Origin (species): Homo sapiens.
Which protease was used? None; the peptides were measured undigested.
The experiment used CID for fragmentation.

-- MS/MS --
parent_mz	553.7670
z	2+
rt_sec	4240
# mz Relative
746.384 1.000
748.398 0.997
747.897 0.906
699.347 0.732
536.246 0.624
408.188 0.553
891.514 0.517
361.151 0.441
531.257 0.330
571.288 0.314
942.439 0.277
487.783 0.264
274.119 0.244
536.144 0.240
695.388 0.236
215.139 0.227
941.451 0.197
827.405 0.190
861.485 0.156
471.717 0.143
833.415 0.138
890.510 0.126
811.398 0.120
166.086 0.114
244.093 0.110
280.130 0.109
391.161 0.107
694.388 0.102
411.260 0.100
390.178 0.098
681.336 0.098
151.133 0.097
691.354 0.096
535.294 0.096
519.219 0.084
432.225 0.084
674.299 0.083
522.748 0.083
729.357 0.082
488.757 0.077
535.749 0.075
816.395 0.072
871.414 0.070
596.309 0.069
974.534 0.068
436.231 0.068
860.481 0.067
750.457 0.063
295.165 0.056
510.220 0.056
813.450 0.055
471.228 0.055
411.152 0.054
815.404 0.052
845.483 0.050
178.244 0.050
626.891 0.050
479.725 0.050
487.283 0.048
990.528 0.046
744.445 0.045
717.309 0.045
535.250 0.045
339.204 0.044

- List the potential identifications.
  SWSPLQQNF
Posterior probability: 0.99
Could also be: none in contention

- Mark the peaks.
  166.086 (y1), 274.119 (b2), 280.130 (y2), 339.204 (int. PLQ), 361.151 (b3), 390.178 (y3-H2O), 391.161 (y3-NH3), 408.188 (y3), 519.219 (y4-NH3), 536.246 (y4), 571.288 (b5), 681.336 (b6-H2O), 699.347 (b6), 729.357 (y6-NH3), 746.384 (y6), 815.404 (y7-H2O), 816.395 (y7-NH3), 827.405 (b7), 833.415 (y7), 941.451 (b8)